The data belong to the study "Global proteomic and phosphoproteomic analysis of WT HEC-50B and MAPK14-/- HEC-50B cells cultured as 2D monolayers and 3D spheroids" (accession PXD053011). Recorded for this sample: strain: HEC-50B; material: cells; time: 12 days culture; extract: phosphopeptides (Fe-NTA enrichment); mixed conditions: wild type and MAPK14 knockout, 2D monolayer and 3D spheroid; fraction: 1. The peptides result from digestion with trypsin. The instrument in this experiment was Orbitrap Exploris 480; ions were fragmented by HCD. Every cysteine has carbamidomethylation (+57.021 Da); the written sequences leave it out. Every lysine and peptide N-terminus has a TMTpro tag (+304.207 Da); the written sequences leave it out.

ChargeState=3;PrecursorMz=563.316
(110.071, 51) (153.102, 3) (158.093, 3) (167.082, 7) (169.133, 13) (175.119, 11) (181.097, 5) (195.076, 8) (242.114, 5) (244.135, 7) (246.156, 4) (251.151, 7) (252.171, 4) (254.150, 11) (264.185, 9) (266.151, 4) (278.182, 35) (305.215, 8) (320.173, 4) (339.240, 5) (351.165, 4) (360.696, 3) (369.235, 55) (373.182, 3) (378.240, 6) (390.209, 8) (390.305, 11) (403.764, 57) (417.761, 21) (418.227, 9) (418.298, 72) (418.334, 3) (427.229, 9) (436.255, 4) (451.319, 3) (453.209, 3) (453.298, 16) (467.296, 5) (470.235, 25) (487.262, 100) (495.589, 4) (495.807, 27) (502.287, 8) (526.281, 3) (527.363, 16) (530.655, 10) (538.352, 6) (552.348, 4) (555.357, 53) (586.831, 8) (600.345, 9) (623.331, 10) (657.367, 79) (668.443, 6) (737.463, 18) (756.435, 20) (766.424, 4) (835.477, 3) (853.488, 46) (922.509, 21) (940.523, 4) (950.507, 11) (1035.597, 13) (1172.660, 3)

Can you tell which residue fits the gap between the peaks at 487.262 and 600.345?
Taking the difference yields 113.083, in agreement with leucine or isoleucine (L/I), residue mass 113.084.

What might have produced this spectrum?
#1 LHLS[+79.9663]PVGIPGSAR | firm, 99%

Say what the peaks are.
| m/z | ion |
|---|---|
| 110.07 | H immonium |
| 158.09 | y1-NH3 |
| 175.12 | y1 |
| 242.11 | int(PGS) |
| 244.14 | y5^2 |
| 246.16 | y2 |
| 251.15 | int(HL) |
| 254.15 | int(PVG) |
| 278.18 | b2^2 |
| 305.22 | whole tag |
| 369.24 | b4-H3PO4^2 |
| 373.18 | y4-NH3 |
| 390.21 | y4 |
| 390.31 | a1 |
| 417.76 | b5-H3PO4^2 |
| 418.23 | b4^2 |
| 418.30 | b1 |
| 467.30 | b6-H3PO4^2 |
| 470.24 | y5-NH3 |
| 487.26 | y5 |
| 495.81 | b7-H3PO4^2 |
| 527.36 | a2 |
| 530.66 | precursor-H3PO4^3 |
| 552.35 | b8-H3PO4^2 |
| 555.36 | b2 |
| 586.83 | y12-H3PO4^2 |
| 600.35 | y6 |
| 657.37 | y7 |
| 668.44 | b3 |
| 737.46 | b4-H3PO4 |
| 756.44 | y8 |
| 835.48 | y9-H2O |
| 853.49 | y9 |
| 922.51 | y10-H3PO4 |
| 1035.60 | y11-H3PO4 |
| 1172.66 | y12-H3PO4 |

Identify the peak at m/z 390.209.
That's y4 at m/z 390.209, in other words the last 4 residues (GSAR), charge 1+.